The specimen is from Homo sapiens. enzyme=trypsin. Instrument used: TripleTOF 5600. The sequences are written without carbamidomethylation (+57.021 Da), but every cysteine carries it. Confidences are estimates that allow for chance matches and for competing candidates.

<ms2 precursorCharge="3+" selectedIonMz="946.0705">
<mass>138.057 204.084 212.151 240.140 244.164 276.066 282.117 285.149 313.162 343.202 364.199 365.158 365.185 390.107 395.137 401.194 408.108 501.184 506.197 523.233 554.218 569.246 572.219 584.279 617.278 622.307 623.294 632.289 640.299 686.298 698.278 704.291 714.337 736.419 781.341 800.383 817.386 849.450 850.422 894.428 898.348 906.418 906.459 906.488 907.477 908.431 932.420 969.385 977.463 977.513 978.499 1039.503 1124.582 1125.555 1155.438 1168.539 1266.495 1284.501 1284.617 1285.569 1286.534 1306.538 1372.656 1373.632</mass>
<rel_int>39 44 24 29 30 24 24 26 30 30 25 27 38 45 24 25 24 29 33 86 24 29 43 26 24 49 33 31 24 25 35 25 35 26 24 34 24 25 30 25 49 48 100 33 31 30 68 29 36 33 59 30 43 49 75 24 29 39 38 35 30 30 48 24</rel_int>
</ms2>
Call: SHGTSFSIDCNVCSCFAGNLVCSTR
Confidence: 90%
Mods: only the fixed ones
Chemical formula: C114H178N36O41S4
Calculated monoisotopic mass: 2835.1833 Da
Species: Homo sapiens
Neutral mass: 2835.190 Da
Order not shown by the fragments: S1-H2, T4-F6, C10-C13, S14-A17, G18-L20, C22-R25
Interpreted peaks:
282.117  b3
365.158  b4-H2O
506.197  y4-NH3
523.233  y4
617.278  b6
622.307  y5
686.298  y12++
704.291  b7
817.386  b8
906.459  y8
932.420  b9
1306.538  y23++